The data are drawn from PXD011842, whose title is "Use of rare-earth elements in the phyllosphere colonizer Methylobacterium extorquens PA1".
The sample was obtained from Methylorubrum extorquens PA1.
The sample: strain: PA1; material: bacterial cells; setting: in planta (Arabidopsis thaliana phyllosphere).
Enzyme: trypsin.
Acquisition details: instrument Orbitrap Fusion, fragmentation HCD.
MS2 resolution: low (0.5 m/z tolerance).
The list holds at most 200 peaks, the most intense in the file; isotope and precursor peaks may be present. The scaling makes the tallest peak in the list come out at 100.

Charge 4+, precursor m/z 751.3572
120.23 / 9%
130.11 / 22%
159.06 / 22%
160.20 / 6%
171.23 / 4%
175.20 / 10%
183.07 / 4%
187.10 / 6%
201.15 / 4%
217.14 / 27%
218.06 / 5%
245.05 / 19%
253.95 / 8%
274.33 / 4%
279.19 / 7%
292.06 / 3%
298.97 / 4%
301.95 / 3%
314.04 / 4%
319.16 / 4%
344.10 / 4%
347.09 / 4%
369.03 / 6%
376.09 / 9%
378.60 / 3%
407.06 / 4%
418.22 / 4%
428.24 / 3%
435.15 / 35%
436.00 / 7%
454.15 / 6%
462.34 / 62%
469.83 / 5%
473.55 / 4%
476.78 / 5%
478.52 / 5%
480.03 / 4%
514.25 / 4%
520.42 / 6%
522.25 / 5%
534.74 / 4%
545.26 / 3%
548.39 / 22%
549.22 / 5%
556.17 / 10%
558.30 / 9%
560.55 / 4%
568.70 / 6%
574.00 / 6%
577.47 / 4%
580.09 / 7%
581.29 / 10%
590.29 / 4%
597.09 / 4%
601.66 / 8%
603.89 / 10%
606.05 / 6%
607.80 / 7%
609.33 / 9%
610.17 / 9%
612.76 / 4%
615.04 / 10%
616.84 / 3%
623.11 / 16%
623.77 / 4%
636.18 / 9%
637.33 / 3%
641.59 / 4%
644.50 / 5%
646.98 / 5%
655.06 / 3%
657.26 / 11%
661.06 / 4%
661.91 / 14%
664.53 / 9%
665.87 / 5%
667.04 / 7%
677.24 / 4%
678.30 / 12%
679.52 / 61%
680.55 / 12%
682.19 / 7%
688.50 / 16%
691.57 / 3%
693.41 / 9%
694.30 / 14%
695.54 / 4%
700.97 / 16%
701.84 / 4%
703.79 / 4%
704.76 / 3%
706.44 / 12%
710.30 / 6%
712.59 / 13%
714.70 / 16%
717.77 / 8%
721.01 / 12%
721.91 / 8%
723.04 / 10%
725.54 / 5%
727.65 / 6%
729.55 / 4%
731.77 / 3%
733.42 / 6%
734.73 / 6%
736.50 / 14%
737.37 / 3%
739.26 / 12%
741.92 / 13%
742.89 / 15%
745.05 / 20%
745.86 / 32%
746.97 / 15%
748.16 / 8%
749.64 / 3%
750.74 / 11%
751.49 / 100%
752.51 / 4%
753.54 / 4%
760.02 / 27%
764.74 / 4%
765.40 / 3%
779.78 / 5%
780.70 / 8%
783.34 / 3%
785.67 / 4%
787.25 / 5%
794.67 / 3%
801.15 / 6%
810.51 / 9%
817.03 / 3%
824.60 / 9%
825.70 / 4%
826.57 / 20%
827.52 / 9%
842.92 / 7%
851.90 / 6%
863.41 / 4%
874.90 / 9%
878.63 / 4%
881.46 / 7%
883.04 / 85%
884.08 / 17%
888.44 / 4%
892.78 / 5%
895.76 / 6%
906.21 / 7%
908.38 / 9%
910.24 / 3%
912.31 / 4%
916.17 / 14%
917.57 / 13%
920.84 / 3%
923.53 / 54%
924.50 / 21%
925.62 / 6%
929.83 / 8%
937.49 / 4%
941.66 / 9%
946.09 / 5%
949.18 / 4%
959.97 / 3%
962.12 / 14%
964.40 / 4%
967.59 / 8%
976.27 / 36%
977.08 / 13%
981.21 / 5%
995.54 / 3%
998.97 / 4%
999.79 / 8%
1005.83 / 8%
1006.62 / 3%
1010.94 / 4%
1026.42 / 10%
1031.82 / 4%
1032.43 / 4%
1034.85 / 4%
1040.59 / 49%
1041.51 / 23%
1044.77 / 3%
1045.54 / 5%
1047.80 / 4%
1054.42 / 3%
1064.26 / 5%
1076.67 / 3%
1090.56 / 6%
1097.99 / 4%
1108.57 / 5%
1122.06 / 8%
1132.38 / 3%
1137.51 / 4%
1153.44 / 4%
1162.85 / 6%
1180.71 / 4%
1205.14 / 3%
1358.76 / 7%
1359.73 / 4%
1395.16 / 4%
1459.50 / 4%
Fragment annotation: 175.20 [y1] | 435.15 [y3] | 548.39 [y4] | 679.52 [y5] | 826.57 [y6] | 923.53 [y7] | 462.34 [y7(2+)] | 742.89 [y11(2+)] | 693.41 [b5] | 824.60 [b6] | 881.46 [b7] | 1108.57 [b9] | 1358.76 [b11] | 760.02 [b12(2+)] | 883.04 [b14(2+)] | 976.27 [b15(2+)] | 1040.59 [b16(2+)] | 694.30 [b16(3+)] | 120.23 [immonium F] | 159.06 [immonium W] | 436.00 [y3 isotope] | 549.22 [y4 isotope] | 680.55 [y5 isotope] | 827.52 [y6 isotope] | 924.50 [y7 isotope] | 1359.73 [b11 isotope]
Sequences that fit: {"RELFFMGINHIC(+57.02)MDWEPFMLPYR": 0.99}
Chemical formula: C139H200N34O33S4
Monoisotopic mass: 3001.3900 Da
Error: +3.2 ppm
Intensity explained: 32%
Bond coverage: 14 of 22
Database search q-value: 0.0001
Residues whose order the peaks leave open: R1-F5, I8-N9, H10-I11, M13-D14, P21-Y22